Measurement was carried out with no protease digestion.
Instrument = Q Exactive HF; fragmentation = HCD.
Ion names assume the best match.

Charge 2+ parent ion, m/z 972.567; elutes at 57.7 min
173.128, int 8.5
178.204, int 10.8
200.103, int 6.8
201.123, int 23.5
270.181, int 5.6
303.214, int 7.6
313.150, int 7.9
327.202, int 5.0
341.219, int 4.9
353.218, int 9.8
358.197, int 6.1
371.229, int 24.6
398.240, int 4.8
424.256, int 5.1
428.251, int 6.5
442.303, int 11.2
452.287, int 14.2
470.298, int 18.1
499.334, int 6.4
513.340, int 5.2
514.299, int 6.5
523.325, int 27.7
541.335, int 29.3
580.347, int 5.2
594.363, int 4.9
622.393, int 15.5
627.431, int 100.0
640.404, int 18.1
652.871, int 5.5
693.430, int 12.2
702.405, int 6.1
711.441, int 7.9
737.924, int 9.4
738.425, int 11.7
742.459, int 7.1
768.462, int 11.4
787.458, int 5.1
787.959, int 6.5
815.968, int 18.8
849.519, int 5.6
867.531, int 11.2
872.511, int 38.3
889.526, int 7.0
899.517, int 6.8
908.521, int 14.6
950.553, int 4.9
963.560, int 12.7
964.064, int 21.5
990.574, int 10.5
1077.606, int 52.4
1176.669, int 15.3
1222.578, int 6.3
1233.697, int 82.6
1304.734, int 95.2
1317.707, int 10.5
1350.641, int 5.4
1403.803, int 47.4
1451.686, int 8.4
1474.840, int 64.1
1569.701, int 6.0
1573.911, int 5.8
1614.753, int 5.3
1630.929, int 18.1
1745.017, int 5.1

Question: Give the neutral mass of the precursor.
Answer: That works out to 1943.119 Da: (m/z − 1.00728) × 2.

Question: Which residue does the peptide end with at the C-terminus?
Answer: Residue: lysine (K).

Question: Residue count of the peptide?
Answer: 19 residues in total.

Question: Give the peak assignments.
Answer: y2 = 303.214, y5 = 627.431, y6 = 742.459, y7 = 889.526, y8 = 990.574, y9 = 1077.606, y10 = 1176.669, y11 = 1233.697, y12 = 1304.734, y12²⁺ = 652.871, y13 = 1403.803, y13²⁺ = 702.405, y14 = 1474.840, y14²⁺ = 737.924, y15 = 1573.911, y15²⁺ = 787.458, y16 = 1630.929, y16²⁺ = 815.968, y17²⁺ = 872.511, b2 = 201.123, b4 = 371.229, b5 = 470.298, b6 = 541.335, b7 = 640.404, b8 = 711.441, b9 = 768.462, b10 = 867.531, b14 = 1317.707, b18²⁺ = 899.517, b4-H2O = 353.218, b5-H2O = 452.287, b6-H2O = 523.325, b7-H2O = 622.393, b8-H2O = 693.430, b10-H2O = 849.519, a2 = 173.128, a5 = 442.303, a6 = 513.340, p-H2O²⁺ = 963.560, p-NH3²⁺ = 964.064, VIG internal = 270.181, GVAV internal = 327.202, IGVA internal = 341.219, y14²⁺ isotope = 738.425, y15²⁺ isotope = 787.959

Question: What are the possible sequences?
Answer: TVIGVAVAGVSTFDPVKRK
Probability correct: 0.99

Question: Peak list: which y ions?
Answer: y2, y5, y6, y7, y8, y9, y10, y11, y12, y13, y14, y15, y16 and y17.

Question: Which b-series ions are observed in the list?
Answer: b2, b4, b5, b6, b7, b8, b9, b10, b14 and b18.

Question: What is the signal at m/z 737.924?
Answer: It is y14²⁺ at m/z 737.924: the last 14 residues (AVAGVSTFDPVKRK), charge 2+.